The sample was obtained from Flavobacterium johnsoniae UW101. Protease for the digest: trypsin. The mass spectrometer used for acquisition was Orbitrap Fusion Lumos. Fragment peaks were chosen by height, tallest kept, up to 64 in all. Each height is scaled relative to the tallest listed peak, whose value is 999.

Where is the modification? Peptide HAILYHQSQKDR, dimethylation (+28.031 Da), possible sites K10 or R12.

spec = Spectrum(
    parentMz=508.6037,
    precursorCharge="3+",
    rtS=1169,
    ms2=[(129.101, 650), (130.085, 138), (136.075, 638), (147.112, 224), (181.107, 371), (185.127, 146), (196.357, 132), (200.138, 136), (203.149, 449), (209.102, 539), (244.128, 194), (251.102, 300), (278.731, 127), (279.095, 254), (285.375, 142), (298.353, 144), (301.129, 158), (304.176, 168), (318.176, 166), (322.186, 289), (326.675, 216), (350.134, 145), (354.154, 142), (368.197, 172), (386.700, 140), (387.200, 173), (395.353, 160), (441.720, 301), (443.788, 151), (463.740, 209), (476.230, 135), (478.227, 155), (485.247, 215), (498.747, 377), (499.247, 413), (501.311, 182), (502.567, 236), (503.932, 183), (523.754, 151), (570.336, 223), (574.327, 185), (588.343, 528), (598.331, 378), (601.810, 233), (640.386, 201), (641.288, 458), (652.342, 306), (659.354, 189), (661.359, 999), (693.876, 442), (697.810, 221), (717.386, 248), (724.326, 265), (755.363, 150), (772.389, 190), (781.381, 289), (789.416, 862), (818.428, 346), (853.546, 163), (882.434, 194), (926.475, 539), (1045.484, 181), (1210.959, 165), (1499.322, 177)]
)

y1 at 203.149 and y2 at 318.176 can be explained by R12 but not by K10. R12 bears the modification, and the peptide is HAILYHQSQKDR(+28.03).

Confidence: probable
Labelled peaks: 203.15 is y1 +R(+28.03), 318.18 is y2 +D, 574.33 is y4 +QK, 661.36 is y5 +S, 789.42 is y6 +Q, 926.48 is y7 +H, 463.74 is y7++, 601.81 is y9++ +LY, 693.88 is y11++ +AI, 209.10 is b2 +HA, 322.19 is b3 +I, 598.33 is b5 +LY, 368.20 is b6++ +H, 772.39 is y6-NH3, 386.70 is y6-NH3++, 304.18 is b3-H2O, 181.11 is a2, 570.34 is a5, 185.13 is internal AI, 244.13 is internal KD, 301.13 is internal YH, 136.08 is immonium Y